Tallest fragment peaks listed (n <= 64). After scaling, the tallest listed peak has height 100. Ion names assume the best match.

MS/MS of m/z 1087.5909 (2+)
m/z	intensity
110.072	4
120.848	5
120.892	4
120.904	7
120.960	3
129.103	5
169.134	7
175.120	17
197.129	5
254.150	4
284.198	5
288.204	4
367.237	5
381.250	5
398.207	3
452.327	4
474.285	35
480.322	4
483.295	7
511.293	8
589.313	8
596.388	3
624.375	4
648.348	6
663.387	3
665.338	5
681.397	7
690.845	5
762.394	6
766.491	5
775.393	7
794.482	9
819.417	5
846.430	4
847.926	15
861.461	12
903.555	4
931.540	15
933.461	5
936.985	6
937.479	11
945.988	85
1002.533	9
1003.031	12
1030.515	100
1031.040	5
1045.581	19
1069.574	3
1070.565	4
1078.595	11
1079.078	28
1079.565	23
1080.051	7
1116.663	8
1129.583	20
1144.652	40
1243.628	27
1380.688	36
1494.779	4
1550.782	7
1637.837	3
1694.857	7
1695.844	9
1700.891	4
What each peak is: {"110.072": "immonium H", "169.134": "PV-CO internal", "175.120": "y1", "197.129": "PV internal", "254.150": "PVG internal", "284.198": "b3", "288.204": "y2", "367.237": "GLPV internal", "381.250": "b4", "398.207": "NVPS internal", "452.327": "a5", "474.285": "y3", "480.322": "b5", "511.293": "PVGSGI internal", "589.313": "y4", "624.375": "b7", "663.387": "b8-H2O", "681.397": "b8", "690.845": "y11++", "766.491": "a9", "775.393": "y5", "794.482": "b9", "819.417": "y14++", "846.430": "y6", "847.926": "y15++", "931.540": "b10", "933.461": "y7", "936.985": "y17-H2O++", "937.479": "y17-NH3++", "945.988": "y17++", "1002.533": "y18++", "1003.031": "y18++ M+1", "1030.515": "y8", "1031.040": "y19++", "1045.581": "b11", "1079.078": "prec-NH3++", "1116.663": "a12", "1129.583": "y9", "1144.652": "b12", "1243.628": "y10", "1380.688": "y11", "1550.782": "y13", "1637.837": "y14", "1694.857": "y15", "1700.891": "b17"}
Likeliest peptide: LGLPVGSGIHNVPSAWDWLR
Match probability: 0.99
Mods: none | Elemental formula: C101H152N28O26 | Mass error: +11.0 ppm | Share of listed intensity explained: 83% | Organism: Methanococcus maripaludis

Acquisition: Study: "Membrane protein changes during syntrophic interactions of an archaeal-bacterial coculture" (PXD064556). The study covers Nitratidesulfovibrio vulgaris str. Hildenborough and Methanococcus maripaludis S2. Recorded for this sample: material: whole cells; medium: CCMA medium, anaerobic, 37 °C; time: stationary phase. Protease used: trypsin. How were the spectra acquired? On Orbitrap Exploris 480, using HCD.